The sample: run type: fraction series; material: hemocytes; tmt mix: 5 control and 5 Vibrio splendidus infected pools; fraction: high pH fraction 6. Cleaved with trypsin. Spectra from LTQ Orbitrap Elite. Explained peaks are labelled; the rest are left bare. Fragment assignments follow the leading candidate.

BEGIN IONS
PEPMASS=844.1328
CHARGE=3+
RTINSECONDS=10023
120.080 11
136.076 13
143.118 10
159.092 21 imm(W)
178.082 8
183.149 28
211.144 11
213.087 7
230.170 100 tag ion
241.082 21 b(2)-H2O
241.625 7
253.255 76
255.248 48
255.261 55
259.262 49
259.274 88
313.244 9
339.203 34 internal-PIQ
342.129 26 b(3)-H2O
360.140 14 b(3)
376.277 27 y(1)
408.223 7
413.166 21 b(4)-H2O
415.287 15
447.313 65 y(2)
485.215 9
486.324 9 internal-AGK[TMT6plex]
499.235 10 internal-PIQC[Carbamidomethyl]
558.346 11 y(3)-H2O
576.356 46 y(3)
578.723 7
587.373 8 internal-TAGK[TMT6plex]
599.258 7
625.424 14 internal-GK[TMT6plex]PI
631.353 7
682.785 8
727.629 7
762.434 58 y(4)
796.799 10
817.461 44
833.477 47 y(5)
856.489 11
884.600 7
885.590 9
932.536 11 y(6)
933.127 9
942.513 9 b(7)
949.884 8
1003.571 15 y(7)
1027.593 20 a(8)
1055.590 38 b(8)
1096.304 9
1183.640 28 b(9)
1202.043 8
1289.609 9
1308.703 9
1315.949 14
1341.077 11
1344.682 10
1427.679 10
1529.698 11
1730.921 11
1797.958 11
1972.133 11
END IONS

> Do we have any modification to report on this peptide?
Yes - acetylation on the N-terminus, a TMT 6/10/11-plex tag on K6, carbamidomethylation on C10 and a TMT 6/10/11-plex tag on K19.

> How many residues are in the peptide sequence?
The peptide has 19 residues.

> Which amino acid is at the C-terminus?
Lysine, K.

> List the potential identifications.
1. [Acetyl]-SETAGK[TMT6plex]PIQC[Carbamidomethyl]LAAVAWEAK[TMT6plex] - 0.99